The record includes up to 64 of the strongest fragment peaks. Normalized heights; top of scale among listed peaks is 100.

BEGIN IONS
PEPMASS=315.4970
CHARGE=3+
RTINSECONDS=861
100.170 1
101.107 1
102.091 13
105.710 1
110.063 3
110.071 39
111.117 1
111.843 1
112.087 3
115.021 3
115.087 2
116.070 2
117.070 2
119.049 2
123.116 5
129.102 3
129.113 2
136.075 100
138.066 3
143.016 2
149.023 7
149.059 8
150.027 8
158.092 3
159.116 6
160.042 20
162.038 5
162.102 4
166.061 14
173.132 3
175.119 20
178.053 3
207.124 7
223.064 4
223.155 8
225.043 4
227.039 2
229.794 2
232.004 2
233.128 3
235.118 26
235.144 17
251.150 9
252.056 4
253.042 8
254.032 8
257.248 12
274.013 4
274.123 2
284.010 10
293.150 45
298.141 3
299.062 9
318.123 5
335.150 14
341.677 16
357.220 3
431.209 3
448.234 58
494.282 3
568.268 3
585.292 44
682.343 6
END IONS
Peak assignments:
m/z 175.12: y1 +R
m/z 335.15: y2 +C(+57.02)
m/z 448.23: y3 +L
m/z 585.29: y4 +H
m/z 293.15: y4++
m/z 682.34: y5 +P
m/z 341.68: y5++
m/z 158.09: y1-NH3
m/z 318.12: y2-NH3
m/z 431.21: y3-NH3
m/z 568.27: y4-NH3
m/z 235.14: a2
m/z 207.12: int(PH-CO)
m/z 223.16: int(HL-CO)
m/z 235.12: int(PH)
m/z 251.15: int(HL)
m/z 274.12: int(LC(+57.02))
m/z 110.07: imm(H)
m/z 112.09: imm(R-NH3)
m/z 129.11: imm(R)
m/z 136.08: imm(Y)
Call: VYPHLC(+57.02)R
Confidence: confident
Formula: C42H65N13O10S; Share of listed intensity explained: 67%; Cleavages seen: 5 of 6; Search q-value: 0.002; Precursor neutral mass: 943.469 Da

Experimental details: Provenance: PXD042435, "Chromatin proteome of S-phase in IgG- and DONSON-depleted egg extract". Taxonomy: Xenopus laevis. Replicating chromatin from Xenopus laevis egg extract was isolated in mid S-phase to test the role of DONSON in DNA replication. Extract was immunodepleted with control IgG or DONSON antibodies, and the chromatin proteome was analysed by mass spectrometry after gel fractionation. The sample: material: egg extract replicating chromatin; fraction: band 06. Digestion: trypsin. Measured on Orbitrap Fusion Lumos.